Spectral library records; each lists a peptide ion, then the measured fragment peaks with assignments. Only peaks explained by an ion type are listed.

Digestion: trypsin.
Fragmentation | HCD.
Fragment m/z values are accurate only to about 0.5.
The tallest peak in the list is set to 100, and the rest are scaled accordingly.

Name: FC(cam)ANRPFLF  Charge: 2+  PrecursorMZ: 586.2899
```text
• 166.07   19% (y_1)
• 279.09   8% (y_2)
• 291.02   11% (b_2-NH3)
• 308.06   17% (b_2)
• 379.13   5% (b_3)
• 523.16   5% (y_4)
• 649.19   11% (b_5)
• 679.31   5% (y_5)
• 718.27   7% (a_6)
• 729.17   3% (b_6-NH3)
• 746.22   12% (b_6)
• 747.18   4% (b_6 iso1)
• 793.40   19% (y_6)
• 847.44   5% (y_7-NH3)
• 864.45   100% (y_7)
• 865.36   53% (y_7 iso1)
• 893.34   16% (b_7)
• 894.23   10% (b_7 iso1)
• 978.47   18% (a_8)
• 1007.38   7% (y_8-NH3)
• 1024.47   40% (y_8)
• 1025.44   13% (y_8 iso1)
```
Probability correct: 99%

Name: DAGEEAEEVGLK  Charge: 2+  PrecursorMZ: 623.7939
```text
• 129.95   21% (y_1-NH3)
• 146.95   16% (y_1)
• 159.04   95% (a_2)
• 169.02   12% (b_2-H2O)
• 186.99   100% (b_2)
• 216.06   15% (a_3)
• 244.05   19% (b_3)
• 260.03   26% (y_2)
• 317.20   48% (y_3)
• 344.99   14% (a_4)
• 373.03   16% (b_4)
• 416.15   27% (y_4)
• 485.10   9% (b_5-NH3)
• 527.27   10% (y_5-H2O)
• 545.27   19% (y_5)
• 674.31   34% (y_6)
• 745.31   46% (y_7)
• 856.28   15% (y_8-H2O)
• 874.36   38% (y_8)
• 875.38   12% (y_8 iso1)
• 1060.43   45% (y_10)
```
Probability correct: 99%